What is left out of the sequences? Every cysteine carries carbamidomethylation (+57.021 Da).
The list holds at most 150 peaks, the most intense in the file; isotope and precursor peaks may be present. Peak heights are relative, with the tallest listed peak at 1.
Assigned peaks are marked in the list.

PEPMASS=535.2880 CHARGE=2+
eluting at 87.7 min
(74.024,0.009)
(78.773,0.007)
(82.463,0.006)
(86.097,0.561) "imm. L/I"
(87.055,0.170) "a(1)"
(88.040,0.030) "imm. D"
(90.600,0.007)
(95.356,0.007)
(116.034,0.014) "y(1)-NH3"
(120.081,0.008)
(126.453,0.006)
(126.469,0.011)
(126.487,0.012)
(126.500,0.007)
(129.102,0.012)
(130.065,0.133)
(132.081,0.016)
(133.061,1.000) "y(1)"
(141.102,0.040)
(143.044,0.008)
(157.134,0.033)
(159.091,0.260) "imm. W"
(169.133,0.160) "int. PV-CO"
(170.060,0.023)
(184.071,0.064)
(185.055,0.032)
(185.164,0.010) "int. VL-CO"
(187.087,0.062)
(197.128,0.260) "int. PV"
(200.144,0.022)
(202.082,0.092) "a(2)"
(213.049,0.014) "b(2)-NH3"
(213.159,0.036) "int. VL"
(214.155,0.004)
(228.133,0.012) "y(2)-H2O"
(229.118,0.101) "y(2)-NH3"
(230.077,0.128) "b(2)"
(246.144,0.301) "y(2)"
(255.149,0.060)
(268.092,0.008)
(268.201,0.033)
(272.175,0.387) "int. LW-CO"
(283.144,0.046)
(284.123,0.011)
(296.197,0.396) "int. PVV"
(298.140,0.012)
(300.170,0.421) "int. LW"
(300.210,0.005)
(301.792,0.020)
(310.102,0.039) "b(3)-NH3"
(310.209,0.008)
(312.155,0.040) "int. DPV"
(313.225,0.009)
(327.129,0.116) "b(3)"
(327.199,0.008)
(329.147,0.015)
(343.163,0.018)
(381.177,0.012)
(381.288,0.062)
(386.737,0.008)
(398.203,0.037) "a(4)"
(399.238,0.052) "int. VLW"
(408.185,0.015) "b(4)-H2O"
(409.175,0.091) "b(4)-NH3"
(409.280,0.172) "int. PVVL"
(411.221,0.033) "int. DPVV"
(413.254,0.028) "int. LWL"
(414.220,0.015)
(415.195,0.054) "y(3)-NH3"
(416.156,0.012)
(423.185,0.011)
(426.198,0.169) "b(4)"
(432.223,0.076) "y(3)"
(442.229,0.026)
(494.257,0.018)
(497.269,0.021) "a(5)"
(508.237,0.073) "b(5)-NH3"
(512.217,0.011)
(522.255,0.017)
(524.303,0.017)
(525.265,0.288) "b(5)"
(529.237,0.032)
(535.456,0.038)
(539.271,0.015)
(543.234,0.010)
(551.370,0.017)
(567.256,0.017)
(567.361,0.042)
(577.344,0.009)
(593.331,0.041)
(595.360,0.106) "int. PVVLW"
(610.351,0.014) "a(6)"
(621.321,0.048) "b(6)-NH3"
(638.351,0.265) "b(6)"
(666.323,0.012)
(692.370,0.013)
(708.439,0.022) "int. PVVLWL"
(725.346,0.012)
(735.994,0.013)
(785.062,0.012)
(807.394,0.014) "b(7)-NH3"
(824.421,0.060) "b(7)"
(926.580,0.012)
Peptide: NDPVVLWLN - confident, 99%
Mods: none
Molecular formula: C50H76N12O14
Calculated monoisotopic mass: 1068.5604 Da
Share of listed intensity explained: 83%
Backbone bonds with an ion: 7 of 8
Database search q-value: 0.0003
Species: Sordaria macrospora
Precursor neutral mass: 1068.561 Da
Cleavage: one end was not made by the enzyme
Order taken from the database: N1-D2

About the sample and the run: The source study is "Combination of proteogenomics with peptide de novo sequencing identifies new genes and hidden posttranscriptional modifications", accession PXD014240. The sample under study is from Sordaria macrospora. Conditions of this sample: strain: R19027 (wild type); genotype: wild type; genome: PRJNA391581; material: mycelium; time: 7 days; medium: BMM liquid medium; method: trypsin digestion, pH 8. Proteolysis: trypsin.